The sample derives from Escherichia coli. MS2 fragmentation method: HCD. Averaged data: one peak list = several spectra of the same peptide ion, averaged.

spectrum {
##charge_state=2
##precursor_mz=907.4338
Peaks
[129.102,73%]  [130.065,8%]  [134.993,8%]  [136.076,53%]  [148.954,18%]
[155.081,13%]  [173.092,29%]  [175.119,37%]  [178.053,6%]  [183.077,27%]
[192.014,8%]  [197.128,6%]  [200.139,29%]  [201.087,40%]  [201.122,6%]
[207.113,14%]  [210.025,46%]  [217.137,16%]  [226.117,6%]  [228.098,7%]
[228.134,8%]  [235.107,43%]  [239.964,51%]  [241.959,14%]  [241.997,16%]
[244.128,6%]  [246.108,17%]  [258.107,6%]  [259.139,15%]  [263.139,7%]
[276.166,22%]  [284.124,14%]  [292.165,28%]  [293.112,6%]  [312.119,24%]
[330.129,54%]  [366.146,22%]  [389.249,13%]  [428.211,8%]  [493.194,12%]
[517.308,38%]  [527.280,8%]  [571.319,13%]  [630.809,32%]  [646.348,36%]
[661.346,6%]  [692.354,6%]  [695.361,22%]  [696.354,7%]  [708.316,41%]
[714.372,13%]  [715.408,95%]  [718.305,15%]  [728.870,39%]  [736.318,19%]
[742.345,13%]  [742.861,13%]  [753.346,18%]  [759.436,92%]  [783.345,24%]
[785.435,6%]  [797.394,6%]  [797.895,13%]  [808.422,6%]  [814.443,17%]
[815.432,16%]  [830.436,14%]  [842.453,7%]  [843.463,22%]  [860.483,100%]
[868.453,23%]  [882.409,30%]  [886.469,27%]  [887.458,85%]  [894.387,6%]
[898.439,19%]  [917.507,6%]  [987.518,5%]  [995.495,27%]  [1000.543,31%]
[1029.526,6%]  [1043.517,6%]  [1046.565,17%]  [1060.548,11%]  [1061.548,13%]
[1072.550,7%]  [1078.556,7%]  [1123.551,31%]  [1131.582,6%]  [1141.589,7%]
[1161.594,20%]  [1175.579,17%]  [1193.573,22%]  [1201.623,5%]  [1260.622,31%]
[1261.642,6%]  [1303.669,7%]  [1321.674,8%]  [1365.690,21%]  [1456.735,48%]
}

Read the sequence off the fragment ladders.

The 2+ precursor at m/z 907.4338 corresponds to a neutral mass of 1812.853 Da.

The y ions, taken from the C-terminus, build up from water plus a proton (19.018):
y1 175.119: +156.101 = R
y2 276.166: +101.047 = T
y3 389.249: +113.083 = L/I
y4 517.308: +128.059 = Q
y5 646.348: +129.040 = E
y6 759.436: +113.088 = L/I
y7 860.483: +101.047 = T
y8 1046.565: +186.082 = W
y9 1161.594: +115.029 = D
y10 1321.674: +160.080 = K(+31.99)
Final y -> MH+: 492.19 = an unread stretch

b ions read from the N-terminal end; the starting point is a proton (1.007):
b2 201.087: +200.080 = a gap, perhaps A + E, or C + P
b3 330.129: +129.042 = E
b4 493.194: +163.065 = Y

So far the sequence reads {200.080}EYK(+31.99)DWTLEQLTR, with masses in place of the unread parts. Any L could be I.

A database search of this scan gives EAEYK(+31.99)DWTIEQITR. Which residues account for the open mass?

EA accounts for the 200.080 gap (calc. 200.080).
Peptide mass: 1812.853 Da (calculated).

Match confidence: near certain, 99%
Peak annotations: 175.119 [y1], 276.166 [y2], 389.249 [y3], 517.308 [y4], 646.348 [y5], 759.436 [y6], 860.483 [y7], 1046.565 [y8], 1161.594 [y9], 1321.674 [y10], 661.346 [y10++], 201.087 [b2], 330.129 [b3], 493.194 [b4], 259.139 [y2-NH3], 843.463 [y7-NH3], 1029.526 [y8-NH3], 1303.669 [y10-H2O], 183.077 [b2-H2O], 312.119 [b3-H2O], 173.092 [a2], 136.076 [immonium Y]